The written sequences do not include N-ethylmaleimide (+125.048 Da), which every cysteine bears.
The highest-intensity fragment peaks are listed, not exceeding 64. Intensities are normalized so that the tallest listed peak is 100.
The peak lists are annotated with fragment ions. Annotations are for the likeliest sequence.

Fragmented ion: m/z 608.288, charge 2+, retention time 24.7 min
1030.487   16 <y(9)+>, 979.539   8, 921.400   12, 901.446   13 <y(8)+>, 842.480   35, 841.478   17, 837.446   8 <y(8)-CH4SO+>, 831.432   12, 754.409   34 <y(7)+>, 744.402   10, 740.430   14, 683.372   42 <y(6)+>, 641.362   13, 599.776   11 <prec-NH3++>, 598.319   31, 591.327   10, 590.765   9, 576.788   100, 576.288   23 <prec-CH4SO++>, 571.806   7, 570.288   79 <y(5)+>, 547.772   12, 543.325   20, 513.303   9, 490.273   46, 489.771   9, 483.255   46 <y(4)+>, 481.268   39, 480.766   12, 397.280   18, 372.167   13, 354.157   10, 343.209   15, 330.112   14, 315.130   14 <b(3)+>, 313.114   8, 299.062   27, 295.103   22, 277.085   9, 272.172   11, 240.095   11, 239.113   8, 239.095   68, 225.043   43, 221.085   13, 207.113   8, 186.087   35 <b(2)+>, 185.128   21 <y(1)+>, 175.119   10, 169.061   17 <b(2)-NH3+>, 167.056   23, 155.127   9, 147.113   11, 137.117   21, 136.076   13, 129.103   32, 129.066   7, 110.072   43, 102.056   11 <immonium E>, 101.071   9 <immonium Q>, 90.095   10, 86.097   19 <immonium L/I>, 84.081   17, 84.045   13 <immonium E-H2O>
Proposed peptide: GQEM(ox)ALSPNSR(+10)
Probability: 99%
PTMs: oxidation on M4 and a heavy SILAC label on R11
Elemental formula: C41[13C]6H80N12[15N]4O19S
Theoretical neutral mass: 1214.5589 Da
Explained intensity: 31%
Protein match: Protein peste (pes, B7Z031)
Position in protein: 40-50
Observed mass: 1214.561 Da
Order not fixed by the main ion series: G1-Q2, P8-S10

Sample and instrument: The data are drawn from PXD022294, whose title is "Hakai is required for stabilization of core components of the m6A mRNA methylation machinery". The specimen is from Drosophila melanogaster. Sample conditions: strain: S2R+; material: cells; silac mix: Hakai knockdown (heavy) vs lacZ control knockdown (light), forward. Protease for the digest: trypsin. How were the spectra acquired? On Q Exactive Plus, using HCD.